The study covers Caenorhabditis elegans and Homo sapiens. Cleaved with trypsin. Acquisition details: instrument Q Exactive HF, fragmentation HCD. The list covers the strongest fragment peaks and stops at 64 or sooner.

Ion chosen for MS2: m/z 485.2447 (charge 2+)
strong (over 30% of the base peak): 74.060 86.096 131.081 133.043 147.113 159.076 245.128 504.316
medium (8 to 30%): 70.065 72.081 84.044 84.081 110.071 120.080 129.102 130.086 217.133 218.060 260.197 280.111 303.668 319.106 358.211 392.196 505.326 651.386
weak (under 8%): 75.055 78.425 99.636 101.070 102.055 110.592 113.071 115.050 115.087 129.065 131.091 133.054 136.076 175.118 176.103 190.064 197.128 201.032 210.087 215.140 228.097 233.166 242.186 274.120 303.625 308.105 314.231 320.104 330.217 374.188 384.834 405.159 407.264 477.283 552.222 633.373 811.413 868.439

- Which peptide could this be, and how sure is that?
  TGC[+57.0215]FPFIK
Assignment confidence: confident, 99%
Lower-ranked matches: none in contention

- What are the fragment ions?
  Imm-P at 70.065 | a1 at 74.060 | Imm-K-NH3 at 84.081 | Imm-L/I at 86.096 | Imm-F at 120.080 | y1-H2O at 129.102 | y1-NH3 at 130.086 | a2 at 131.081 | y1-NH3 isotope at 131.091 | Imm-C(cam) at 133.043 | y1 at 147.113 | b2 at 159.076 | internal-GC[+57.0215]-CO at 190.064 | internal-FP-CO at 217.133 | internal-GC[+57.0215] at 218.060 | y2-H2O at 242.186 | internal-FP at 245.128 | y2 at 260.197 | internal-C[+57.0215]F-CO at 280.111 | internal-C[+57.0215]F at 308.105 | b3 at 319.106 | internal-PFI at 358.211 | internal-FPF at 392.196 | internal-C[+57.0215]FP at 405.159 | y3 at 407.264 | y4 at 504.316 | y5 at 651.386 | y6 at 811.413 | y7 at 868.439

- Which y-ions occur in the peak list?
  y1, y2, y3, y4, y5, y6 and y7.

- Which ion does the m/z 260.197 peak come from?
  m/z 260.197 is labelled y2, which refers to the last 2 residues (IK), charge 1+.

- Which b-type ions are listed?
  b2 and b3.

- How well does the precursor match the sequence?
  The calculated m/z equals 485.2468; accordingly, the error equals -4.3 ppm.